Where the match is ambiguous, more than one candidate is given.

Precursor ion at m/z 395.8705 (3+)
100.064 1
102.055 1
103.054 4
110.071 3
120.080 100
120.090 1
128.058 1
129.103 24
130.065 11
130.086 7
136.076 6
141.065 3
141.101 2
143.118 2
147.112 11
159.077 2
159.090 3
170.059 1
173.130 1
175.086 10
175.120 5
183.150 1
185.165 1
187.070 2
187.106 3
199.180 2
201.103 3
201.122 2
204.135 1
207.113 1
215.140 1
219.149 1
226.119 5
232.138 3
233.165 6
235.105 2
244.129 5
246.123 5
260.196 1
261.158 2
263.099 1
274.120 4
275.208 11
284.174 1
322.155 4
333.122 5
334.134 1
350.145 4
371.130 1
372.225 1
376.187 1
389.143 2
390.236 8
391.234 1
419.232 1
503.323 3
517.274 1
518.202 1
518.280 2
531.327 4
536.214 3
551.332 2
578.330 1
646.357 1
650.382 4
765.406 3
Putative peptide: FW[+15.9949]ADFIDKK
Posterior probability: 0.75
Ions assigned: immonium F at 120.080, y(1)-H2O+ at 129.103, y(1)-NH3+ at 130.086, y(1)+ at 147.112, internal AD-CO at 159.077, immonium W at 159.090, internal AD at 187.070, y(3)-NH3++ at 187.106, internal FI-CO at 233.165, internal DK at 244.129, internal W[+15.9949]A-CO at 246.123, internal FI at 261.158, internal W[+15.9949]A at 274.120, y(2)+ at 275.208, a(2)+ at 322.155, b(2)+ at 350.145, y(3)-H2O+ at 372.225, internal DFI at 376.187, internal W[+15.9949]AD at 389.143, y(3)+ at 390.236, y(4)+ at 503.323, b(4)-H2O+ at 518.202, b(4)+ at 536.214, y(5)+ at 650.382, y(6)+ at 765.406

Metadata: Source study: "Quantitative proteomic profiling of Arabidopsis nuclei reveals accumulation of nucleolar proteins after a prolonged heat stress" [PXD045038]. The sample derives from Arabidopsis thaliana. The proteins underwent trypsin digestion. Acquisition instrument: Q Exactive Plus.